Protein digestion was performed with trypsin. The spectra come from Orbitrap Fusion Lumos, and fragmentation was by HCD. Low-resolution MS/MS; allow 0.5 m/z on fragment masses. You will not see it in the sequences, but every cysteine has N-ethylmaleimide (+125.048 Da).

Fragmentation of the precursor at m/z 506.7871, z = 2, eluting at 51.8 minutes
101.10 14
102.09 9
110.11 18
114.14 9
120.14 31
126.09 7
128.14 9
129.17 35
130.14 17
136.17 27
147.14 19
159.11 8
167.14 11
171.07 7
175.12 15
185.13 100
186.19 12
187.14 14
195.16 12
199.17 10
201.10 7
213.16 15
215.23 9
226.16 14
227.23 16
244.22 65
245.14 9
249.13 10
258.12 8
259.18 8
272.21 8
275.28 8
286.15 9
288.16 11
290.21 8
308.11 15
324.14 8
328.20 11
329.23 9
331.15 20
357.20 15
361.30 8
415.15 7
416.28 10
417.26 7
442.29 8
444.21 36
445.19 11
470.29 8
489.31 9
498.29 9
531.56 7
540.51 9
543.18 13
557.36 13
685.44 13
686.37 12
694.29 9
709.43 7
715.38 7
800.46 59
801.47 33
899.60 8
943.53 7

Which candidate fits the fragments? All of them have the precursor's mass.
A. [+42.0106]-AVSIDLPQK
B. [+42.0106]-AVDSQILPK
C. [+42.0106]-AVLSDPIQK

Option B. Matches (b and y ions) = 7 for A, 12 for B and 6 for C.

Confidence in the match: 85%
Fragment matches: 114.14 b1, 129.17 y1-H2O, 147.14 y1, 185.13 a2, 195.16 b2-H2O, 213.16 b2, 226.16 y2-H2O, 244.22 y2, 328.20 b3, 357.20 y3, 415.15 b4, 470.29 y4, 543.18 b5, 685.44 y6, 800.46 y7, 801.47 y7 isotope, 899.60 y8